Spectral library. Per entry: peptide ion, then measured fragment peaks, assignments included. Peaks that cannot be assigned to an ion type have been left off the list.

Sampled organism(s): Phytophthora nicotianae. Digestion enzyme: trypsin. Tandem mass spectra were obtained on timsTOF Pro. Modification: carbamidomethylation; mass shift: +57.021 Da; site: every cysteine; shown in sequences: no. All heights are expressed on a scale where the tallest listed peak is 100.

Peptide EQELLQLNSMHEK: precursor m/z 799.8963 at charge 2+
240.096 4 b2-H2O
369.139 7 b3-H2O
387.150 4 b3
482.230 9 b4-H2O
500.238 4 b4
613.320 5 b5
631.279 4 y5
735.378 3 y12²⁺
745.330 13 y6
791.393 10 prec-NH3²⁺
837.442 2 b7-NH3
854.472 3 b7
858.413 22 y7
968.475 3 y8-H2O
986.477 30 y8
1099.559 23 y9
1212.622 6 y10
1341.667 5 y11
1598.790 100 prec
Posterior probability: 99%

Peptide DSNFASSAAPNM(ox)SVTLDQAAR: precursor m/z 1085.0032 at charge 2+
445.246 1 y4
464.181 2 b4
507.219 1 a5
518.195 1 b5-NH3
535.217 1 b5
560.278 3 y5
594.255 1 a6
622.252 3 b6
673.361 2 y6
691.277 2 b7-H2O
709.283 1 b7
762.311 7 b8-H2O
774.416 5 y7
780.319 6 b8
833.347 3 b9-H2O
851.357 22 b9
1209.485 1 b12
1318.653 17 y12
1389.691 4 y13
2169.010 100 prec
Posterior probability: 99%

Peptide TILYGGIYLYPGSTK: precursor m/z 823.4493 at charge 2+
215.141 5 b2
328.224 26 b3
391.199 6 internal LYGG
489.269 64 y5
530.305 6 b5-H2O
548.306 3 b5
587.321 10 b6-H2O
605.330 9 b6
634.317 4 y6-H2O
651.334 5 y12-NH3²⁺
652.337 44 y6
659.838 6 y12²⁺
700.405 13 b7-H2O
765.421 45 y7
814.438 5 prec-H2O²⁺
863.470 21 b8-H2O
928.483 71 y8
994.575 12 b9
1041.587 14 y9
1098.602 32 y10
1129.630 3 a10
1155.618 100 y11
1157.614 10 b10
1318.676 52 y12
1431.757 90 y13
1645.893 76 prec
Posterior probability: 99%

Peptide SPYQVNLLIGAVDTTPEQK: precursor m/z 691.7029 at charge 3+
275.173 3 y2
355.164 3 internal PEQ
501.268 56 y4
575.291 11 b5
602.317 23 y5
661.330 3 a6
672.292 7 b6-NH3
685.364 9 y6-H2O
689.331 34 b6
703.369 37 y6
715.381 3 internal PYQVNL
774.416 9 a7
785.388 19 b7-NH3
800.378 14 y7-H2O
802.412 87 b7
818.393 100 y7
898.475 23 b8-NH3
915.496 55 b8
988.503 18 y9
1011.568 7 b9-NH3
1045.522 87 y10
1085.607 15 b10
1139.613 7 b11-NH3
1156.641 22 b11
1158.603 34 y11
1255.702 3 b12
Posterior probability: 99%